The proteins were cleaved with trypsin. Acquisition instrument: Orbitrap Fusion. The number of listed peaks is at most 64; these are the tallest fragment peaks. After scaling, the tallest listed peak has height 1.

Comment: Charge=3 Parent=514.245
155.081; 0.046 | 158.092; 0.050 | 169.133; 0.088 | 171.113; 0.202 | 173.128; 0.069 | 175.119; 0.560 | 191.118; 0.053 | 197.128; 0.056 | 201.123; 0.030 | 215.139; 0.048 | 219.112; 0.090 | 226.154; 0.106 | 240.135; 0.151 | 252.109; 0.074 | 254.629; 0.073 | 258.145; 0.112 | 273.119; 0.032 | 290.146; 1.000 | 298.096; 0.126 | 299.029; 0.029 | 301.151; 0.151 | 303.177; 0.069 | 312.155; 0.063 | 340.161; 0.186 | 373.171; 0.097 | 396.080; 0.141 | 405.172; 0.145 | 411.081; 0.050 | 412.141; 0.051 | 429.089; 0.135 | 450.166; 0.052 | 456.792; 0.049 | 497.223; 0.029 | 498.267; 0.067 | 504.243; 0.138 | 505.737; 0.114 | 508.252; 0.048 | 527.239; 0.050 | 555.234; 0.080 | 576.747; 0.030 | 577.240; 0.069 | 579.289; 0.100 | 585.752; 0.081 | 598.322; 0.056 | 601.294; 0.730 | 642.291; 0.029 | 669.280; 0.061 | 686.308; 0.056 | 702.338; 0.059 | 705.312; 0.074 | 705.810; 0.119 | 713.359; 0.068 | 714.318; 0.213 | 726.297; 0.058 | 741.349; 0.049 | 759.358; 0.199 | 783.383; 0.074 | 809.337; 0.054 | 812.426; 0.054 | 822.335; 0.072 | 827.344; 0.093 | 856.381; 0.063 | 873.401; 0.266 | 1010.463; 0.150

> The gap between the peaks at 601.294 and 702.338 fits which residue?
That is a gap of 101.044, so it matches threonine (T) (residue mass 101.048).

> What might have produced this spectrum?
IGSLC[+57.0215]HNGTPVDDR
Assignment confidence: high

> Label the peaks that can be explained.
y1-17 158.092 | int(PV-28) 169.133 | b2 171.113 | int(SL-28) 173.128 | y1 175.119 | int(PV) 197.128 | int(SL) 201.123 | b3-18 240.135 | int(HN) 252.109 | b3 258.145 | y2-17 273.119 | y2 290.146 | int(C[+57.0215]H) 298.096 | y5^2+ 301.151 | int(PVD) 312.155 | y3 405.172 | int(C[+57.0215]HN) 412.141 | y9-17^2+ 497.223 | y4 504.243 | y9^2+ 505.737 | y10-18^2+ 576.747 | y10-17^2+ 577.240 | y10^2+ 585.752 | y5 601.294 | y11^2+ 642.291 | y6 702.338 | y13-18^2+ 705.312 | y13-17^2+ 705.810 | y13^2+ 714.318 | y7-18 741.349 | y7 759.358 | y8-17 856.381 | y8 873.401 | y9 1010.463

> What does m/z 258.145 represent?
m/z 258.145 = b3; the first 3 residues (IGS), charge 1+.

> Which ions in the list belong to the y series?
y1, y2, y3, y4, y5, y6, y7, y8, y9, y10, y11 and y13.